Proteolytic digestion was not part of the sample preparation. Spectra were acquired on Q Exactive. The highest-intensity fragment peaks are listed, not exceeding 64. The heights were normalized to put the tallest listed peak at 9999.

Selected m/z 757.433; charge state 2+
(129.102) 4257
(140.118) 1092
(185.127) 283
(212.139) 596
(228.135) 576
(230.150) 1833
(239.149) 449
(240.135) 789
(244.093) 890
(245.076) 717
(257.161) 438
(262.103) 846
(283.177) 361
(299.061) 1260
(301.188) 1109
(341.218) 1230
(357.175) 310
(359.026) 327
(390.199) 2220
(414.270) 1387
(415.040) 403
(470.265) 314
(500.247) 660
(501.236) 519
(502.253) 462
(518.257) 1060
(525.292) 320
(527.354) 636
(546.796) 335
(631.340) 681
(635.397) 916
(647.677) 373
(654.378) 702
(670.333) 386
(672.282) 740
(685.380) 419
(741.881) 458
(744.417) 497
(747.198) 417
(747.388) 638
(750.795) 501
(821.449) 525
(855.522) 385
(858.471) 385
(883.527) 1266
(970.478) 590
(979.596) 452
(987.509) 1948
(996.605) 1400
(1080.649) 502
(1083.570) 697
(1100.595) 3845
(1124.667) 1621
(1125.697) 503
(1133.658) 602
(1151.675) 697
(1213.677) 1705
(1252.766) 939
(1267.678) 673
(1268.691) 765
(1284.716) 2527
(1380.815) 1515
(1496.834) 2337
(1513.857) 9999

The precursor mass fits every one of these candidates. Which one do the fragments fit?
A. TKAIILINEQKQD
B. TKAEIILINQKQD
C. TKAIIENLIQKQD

C; TKAIIENLIQKQD. Ion types: b and y; matched: 15 for A, 12 for B and 19 for C.

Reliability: 99%
Marked peaks: 185.127 -> internal AI, 212.139 -> b2-H2O, 228.135 -> internal NL, 230.150 -> b2, 244.093 -> y2-H2O, 245.076 -> y2-NH3, 257.161 -> internal QK, 262.103 -> y2, 283.177 -> b3-H2O, 301.188 -> b3, 341.218 -> internal NLI, 357.175 -> internal IEN, 390.199 -> y3, 414.270 -> b4, 500.247 -> y4-H2O, 501.236 -> y4-NH3, 518.257 -> y4, 527.354 -> b5, 631.340 -> y5, 744.417 -> y6, 858.471 -> y7, 883.527 -> b8, 970.478 -> y8-NH3, 987.509 -> y8, 996.605 -> b9, 1083.570 -> y9-NH3, 1100.595 -> y9, 1124.667 -> b10, 1213.677 -> y10, 1252.766 -> b11, 1267.678 -> y11-NH3, 1268.691 -> y11-NH3 iso1, 1284.716 -> y11, 1380.815 -> b12, 1513.857 -> parent